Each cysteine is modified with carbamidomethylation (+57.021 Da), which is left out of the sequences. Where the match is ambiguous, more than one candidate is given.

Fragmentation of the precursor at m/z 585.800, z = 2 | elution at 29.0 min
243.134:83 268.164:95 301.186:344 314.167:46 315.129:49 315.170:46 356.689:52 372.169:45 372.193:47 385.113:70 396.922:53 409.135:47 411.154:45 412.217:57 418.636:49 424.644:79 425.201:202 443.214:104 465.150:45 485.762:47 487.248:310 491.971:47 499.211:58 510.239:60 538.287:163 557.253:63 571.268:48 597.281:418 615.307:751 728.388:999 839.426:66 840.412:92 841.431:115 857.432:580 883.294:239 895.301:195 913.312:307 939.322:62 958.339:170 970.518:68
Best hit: EALELQGEPGK
How sure: 99%
Theoretical neutral mass: 1169.5928 Da
Bonds covered: 6 of 10
Source protein: NACHT, LRR and PYD domains-containing protein 5 (NLRP5, Q647I9)
Assigned peaks:
243.134 83 int LE
268.164 95 none
301.186 344 y3
314.167 46 b3
315.129 49 int QGE
315.170 46 none
356.689 52 none
372.169 45 none
372.193 47 none
385.113 70 none
396.922 53 none
409.135 47 none
411.154 45 none
412.217 57 y4-H2O
418.636 49 none
424.644 79 none
425.201 202 b4-H2O
443.214 104 b4
465.150 45 none
485.762 47 y9^2
487.248 310 y5
491.971 47 none
499.211 58 none
510.239 60 none
538.287 163 b5-H2O
557.253 63 none
571.268 48 none
597.281 418 none
615.307 751 y6
728.388 999 y7
839.426 66 y8-H2O
840.412 92 y8-NH3
841.431 115 none
857.432 580 y8
883.294 239 none
895.301 195 none
913.312 307 none
939.322 62 none
958.339 170 none
970.518 68 y9

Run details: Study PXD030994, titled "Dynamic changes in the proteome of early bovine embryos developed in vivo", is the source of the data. The sample originates from Bos taurus. Conditions of this sample: strain: Holstein (donor dams); material: pooled embryos; setting: developed in vivo; time: blastocyst. The digest was prepared with trypsin. The instrument was timsTOF Pro.